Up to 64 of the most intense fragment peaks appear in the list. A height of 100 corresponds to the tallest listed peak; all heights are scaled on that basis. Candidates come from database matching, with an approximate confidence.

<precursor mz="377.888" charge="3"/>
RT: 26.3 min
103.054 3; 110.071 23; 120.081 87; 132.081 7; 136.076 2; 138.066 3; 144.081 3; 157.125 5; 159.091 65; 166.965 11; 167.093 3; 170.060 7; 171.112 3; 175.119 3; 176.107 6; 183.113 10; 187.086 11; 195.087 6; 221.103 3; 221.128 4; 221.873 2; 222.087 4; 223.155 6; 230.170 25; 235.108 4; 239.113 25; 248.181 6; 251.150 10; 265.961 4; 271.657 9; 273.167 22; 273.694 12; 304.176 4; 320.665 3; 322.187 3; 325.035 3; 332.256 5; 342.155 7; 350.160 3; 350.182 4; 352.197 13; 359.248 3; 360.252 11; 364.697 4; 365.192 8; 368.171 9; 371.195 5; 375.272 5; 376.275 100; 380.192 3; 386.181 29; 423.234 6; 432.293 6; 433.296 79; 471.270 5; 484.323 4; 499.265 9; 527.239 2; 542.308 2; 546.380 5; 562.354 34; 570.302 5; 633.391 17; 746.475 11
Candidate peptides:
1) FTHLAWK[TMT6plex] | strong, 90%
Modified residues: a TMT 6/10/11-plex tag on K7
Share of listed intensity explained: 64%
Bond coverage: 4 of 6
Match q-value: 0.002
Species: Oceanidesulfovibrio marinus
Neutral mass: 1130.642 Da
Assignments: 110.07 is imm H | 120.08 is imm F | 159.09 is imm W | 221.10 is internal TH-H2O | 221.13 is a(2)+ | 223.16 is internal HL-CO | 230.17 is whole tag | 239.11 is internal TH | 251.15 is internal HL | 273.17 is y(2)-NH3++ | 322.19 is internal HLA | 352.20 is internal THL | 359.25 is y(1)-NH3+ | 368.17 is b(3)-H2O+ | 376.28 is y(1)+ | 386.18 is b(3)+ | 423.23 is internal THLA | 471.27 is a(4)+ | 499.27 is b(4)+ | 542.31 is a(5)+ | 562.35 is y(2)+ | 570.30 is b(5)+ | 633.39 is y(3)+ | 746.48 is y(4)+

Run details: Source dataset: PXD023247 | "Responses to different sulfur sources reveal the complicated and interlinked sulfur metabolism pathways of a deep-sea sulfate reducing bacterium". The sample was prepared from Oceanidesulfovibrio marinus. Sample conditions: run type: fraction series; strain: CS1; material: cells. The digestion used trypsin. The instrument was Q Exactive Plus, and the fragmentation method was HCD.